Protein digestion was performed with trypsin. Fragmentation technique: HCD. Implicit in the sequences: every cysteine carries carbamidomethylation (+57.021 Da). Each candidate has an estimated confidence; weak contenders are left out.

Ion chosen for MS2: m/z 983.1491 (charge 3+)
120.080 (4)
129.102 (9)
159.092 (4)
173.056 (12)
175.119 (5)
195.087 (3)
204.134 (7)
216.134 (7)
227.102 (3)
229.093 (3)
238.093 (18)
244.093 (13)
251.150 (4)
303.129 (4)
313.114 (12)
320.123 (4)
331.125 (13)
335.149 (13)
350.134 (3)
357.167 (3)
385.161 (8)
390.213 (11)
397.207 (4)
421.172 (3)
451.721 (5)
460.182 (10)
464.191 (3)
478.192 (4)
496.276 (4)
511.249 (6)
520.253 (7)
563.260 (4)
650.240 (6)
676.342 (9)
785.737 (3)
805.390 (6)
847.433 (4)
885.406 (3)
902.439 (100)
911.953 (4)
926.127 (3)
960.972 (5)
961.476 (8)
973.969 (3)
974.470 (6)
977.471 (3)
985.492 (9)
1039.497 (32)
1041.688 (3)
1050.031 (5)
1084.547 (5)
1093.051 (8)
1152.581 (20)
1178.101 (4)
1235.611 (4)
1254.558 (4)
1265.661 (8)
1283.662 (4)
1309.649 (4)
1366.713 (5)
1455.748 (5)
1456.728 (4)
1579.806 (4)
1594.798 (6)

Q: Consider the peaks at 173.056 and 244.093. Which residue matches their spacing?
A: The residue matching the gap of 71.037 is alanine (A), residue mass 71.037.

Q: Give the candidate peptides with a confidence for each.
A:
- [Carbamyl]-EASFDGISKFEVNNTILHPEIVECR | 0.99

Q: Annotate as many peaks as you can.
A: 902.44 = y7 | 1039.50 = y8 | 1152.58 = y9 | 244.09 = b2 | 331.13 = b3 | 335.15 = y2 | 173.06 = b1 | 313.11 = b3-H2O | 460.18 = b4-H2O | 985.49 = y16(2+) | 676.34 = y5 | 1093.05 = y18(2+) | 1265.66 = y10 | 520.25 = y8(2+) | 216.13 = int. SK | 650.24 = b6 | 805.39 = y6 | 511.25 = y8-H2O(2+) | 1594.80 = y13 | 175.12 = y1 | 1084.55 = y18-NH3(2+) | 451.72 = y7(2+) | 1366.71 = y11 | 478.19 = b4 | 847.43 = y14(2+) | 911.95 = y15(2+) | 320.12 = int. FDG | 303.13 = a3 | 1235.61 = y21(2+) | 251.15 = int. LH | 1178.10 = y20(2+) | 563.26 = y4 | 120.08 = immonium F | 1254.56 = b11 | 464.19 = y3 | 350.13 = int. SFD | 421.17 = int. ASFD | 227.10 = int. PE | 977.47 = precursor-NH3(3+) | 885.41 = y7-NH3 | 229.09 = int. NN

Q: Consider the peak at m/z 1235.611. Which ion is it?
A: What appears at m/z 1235.611 is y21(2+), namely the last 21 residues (DGISKFEVNNTILHPEIVECR), charge 2+.

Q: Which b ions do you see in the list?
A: b1, b2, b3, b4, b6 and b11.